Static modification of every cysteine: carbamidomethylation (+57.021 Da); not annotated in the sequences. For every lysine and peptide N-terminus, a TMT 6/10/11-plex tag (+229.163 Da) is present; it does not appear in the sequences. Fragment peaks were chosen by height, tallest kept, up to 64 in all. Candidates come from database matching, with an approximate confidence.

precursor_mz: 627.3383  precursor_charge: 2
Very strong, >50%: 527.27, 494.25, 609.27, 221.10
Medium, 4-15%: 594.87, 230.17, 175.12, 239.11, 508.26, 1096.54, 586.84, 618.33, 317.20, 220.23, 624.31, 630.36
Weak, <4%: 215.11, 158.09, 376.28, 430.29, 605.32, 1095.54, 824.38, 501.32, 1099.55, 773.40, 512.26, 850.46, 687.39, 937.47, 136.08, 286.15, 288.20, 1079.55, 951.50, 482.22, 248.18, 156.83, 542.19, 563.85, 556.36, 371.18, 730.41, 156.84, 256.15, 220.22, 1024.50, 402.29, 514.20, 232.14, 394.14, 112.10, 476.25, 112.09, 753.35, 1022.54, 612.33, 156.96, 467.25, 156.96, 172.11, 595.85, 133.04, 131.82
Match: SLAEGYTAGR
Probability correct: 0.90
Modifications: only the fixed ones
Elemental formula: C51[13C]4H89N14[15N]O18
Calculated mass: 1252.6615 Da
Precursor mass error: +0.5 ppm
Intensity explained: 15%
Bond coverage: 9 of 9
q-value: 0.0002
Order not shown by the fragments: none
Fragment ions:
imm(R-NH3) 112.09
imm(Y) 136.08
y1-NH3 158.09
y1 175.12
y2-NH3 215.11
tag ion 230.17
y2 232.14
y3-NH3 286.15
b1 317.20
a2 402.29
b2 430.29
b3 501.32
parent-H2O++ 618.33
y6 624.31
b4 630.36
b5 687.39
y7 753.35
y8 824.38
b6 850.46
y9 937.47
b7 951.50
b8 1022.54
b9 1079.55

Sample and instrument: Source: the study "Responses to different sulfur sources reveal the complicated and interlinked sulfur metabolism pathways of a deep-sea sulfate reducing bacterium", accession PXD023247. The biological material was derived from Oceanidesulfovibrio marinus. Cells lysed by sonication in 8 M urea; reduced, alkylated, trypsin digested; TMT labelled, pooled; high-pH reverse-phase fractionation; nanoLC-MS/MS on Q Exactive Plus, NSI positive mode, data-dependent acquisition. The sample: run type: fraction series; strain: CS1; material: cells. Enzyme: trypsin. Spectra from Q Exactive Plus, fragmentation method HCD.